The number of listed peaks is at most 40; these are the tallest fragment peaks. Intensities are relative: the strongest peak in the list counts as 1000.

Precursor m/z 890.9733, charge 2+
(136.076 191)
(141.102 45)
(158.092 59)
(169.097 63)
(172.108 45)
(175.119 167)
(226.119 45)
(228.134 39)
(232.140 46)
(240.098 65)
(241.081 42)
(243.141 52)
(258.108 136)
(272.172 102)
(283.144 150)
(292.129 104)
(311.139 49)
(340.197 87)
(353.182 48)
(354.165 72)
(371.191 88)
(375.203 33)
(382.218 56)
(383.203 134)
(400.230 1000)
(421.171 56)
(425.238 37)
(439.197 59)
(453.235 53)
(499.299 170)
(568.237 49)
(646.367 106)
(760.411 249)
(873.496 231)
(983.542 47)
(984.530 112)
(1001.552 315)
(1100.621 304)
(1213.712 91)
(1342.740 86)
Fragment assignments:
immonium Y	136.076
int(PA-CO)	141.102
y1-NH3	158.092
int(PA)	169.097
y1	175.119
int(PAG)	226.119
int(VQ)	228.134
y2	232.140
int(QE-H2O)	240.098
int(QE)	258.108
a2	283.144
int(YQ)	292.129
b2	311.139
int(QEL-H2O)	353.182
int(QEL)	371.191
int(LNF)	375.203
y4-H2O	382.218
y4-NH3	383.203
y4	400.230
int(YQE)	421.171
b3	439.197
y5	499.299
b4	568.237
y6	646.367
y7	760.411
y8	873.496
y9-NH3	984.530
y9	1001.552
y10	1100.621
y11	1213.712
y12	1342.740
Proposed sequence: FYQELVQLNFVPAGR
Confidence: 99%
Could also be: n/a
PTMs: none | Error: +0.7 ppm | Intensity explained: 89% | Species: Priestia megaterium | Order taken from the database: F1-Y2, P12-A13

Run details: The biological source of the sample is Priestia megaterium NBRC 15308 = ATCC 14581. The study examines the expression of two isoleucyl-tRNA synthetase genes (ileS1, constitutive; ileS2, stress-induced and conferring mupirocin resistance) in Priestia megaterium. Cells were grown under control conditions and with mupirocin, and their proteomes were analysed. Conditions of this sample: strain: NBRC 15308 (ATCC 14581). For digestion, trypsin was used. Acquisition instrument: Q Exactive.